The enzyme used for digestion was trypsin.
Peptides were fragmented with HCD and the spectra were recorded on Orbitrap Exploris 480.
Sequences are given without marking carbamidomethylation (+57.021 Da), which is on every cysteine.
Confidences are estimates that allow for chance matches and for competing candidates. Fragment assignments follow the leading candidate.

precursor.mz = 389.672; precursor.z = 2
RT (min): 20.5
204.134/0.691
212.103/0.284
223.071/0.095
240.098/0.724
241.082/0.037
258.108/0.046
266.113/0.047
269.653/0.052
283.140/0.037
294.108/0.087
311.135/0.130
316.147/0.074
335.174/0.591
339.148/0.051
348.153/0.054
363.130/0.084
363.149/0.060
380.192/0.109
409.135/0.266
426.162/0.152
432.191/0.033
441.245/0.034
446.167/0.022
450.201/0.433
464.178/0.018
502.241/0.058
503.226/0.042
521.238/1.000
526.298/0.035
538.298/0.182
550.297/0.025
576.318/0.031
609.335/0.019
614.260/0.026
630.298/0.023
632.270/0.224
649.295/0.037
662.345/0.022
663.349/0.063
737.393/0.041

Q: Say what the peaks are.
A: y2 = 204.134, y3 = 335.174, y4 = 450.201, y5 = 521.238, y6 = 649.295, b2 = 258.108, y4-18 = 432.191, y5-18 = 503.226, y6-17 = 632.270, y6-18^2 = 316.147, b2-18 = 240.098, b2-17 = 241.082, b3-18 = 311.135, b4-18 = 426.162, internal-QADM = 446.167

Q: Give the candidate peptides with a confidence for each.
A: EQADMGK
Assignment confidence: 0.99

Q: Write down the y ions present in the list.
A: y2, y3, y4, y5 and y6.

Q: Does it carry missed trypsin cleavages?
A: No.

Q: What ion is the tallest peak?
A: m/z 521.238: y5, the last 5 residues (ADMGK), charge 1+.